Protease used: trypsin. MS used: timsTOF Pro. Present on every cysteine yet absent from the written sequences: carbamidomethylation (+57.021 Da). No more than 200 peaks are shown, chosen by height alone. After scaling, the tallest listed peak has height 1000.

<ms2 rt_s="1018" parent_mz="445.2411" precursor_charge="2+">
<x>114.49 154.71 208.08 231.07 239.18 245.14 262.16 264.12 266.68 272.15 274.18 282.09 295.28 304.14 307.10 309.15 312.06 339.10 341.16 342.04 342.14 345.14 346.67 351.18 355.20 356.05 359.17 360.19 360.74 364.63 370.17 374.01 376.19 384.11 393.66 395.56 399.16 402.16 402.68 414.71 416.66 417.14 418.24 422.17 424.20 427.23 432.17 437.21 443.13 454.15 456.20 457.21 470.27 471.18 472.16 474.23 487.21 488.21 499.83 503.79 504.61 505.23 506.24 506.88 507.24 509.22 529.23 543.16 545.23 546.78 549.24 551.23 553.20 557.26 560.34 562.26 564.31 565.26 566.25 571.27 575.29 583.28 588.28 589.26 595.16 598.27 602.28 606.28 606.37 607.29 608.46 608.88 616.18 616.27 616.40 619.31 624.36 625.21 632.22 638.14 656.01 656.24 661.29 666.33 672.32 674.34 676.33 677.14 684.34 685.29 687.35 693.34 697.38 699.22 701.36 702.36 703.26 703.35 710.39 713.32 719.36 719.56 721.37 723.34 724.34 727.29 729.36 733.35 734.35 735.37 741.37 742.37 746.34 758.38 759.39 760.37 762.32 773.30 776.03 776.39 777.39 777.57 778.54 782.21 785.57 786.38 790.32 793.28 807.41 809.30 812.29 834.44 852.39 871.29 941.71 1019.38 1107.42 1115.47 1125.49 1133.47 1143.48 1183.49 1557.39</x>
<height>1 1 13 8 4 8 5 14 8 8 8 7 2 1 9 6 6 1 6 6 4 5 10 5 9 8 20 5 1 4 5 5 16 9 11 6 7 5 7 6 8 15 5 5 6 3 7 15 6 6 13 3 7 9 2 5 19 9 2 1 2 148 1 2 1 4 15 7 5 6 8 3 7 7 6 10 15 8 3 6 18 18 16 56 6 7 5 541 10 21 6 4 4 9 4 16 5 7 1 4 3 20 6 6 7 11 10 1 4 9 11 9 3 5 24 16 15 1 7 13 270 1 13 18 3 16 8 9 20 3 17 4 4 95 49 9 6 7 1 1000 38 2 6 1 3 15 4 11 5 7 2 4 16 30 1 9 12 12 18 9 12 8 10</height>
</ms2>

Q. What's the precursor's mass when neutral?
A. Computed: 888.468 Da. Method: (m/z − 1.00728) × 2.

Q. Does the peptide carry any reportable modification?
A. None.

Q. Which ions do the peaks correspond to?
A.
m/z 376.19: y3 +NSR
m/z 505.23: y4 +E
m/z 606.28: y5 +T
m/z 719.36: y6 +L
m/z 360.19: y6²⁺
m/z 776.39: y7 +G
m/z 359.17: y3-NH3
m/z 588.28: y5-H2O
m/z 589.26: y5-NH3
m/z 701.36: y6-H2O
m/z 351.18: y6-H2O²⁺
m/z 758.38: y7-H2O
m/z 345.14: internal TEN
m/z 432.17: internal TENS
m/z 607.29: y5 M+1
m/z 702.36: y6-H2O M+1
m/z 759.39: y7-H2O M+1
m/z 777.39: y7 M+1

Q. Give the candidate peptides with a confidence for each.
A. IGLTENSR 0.99

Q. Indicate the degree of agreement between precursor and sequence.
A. Theory gives m/z 445.2405; the error is then +1.3 ppm.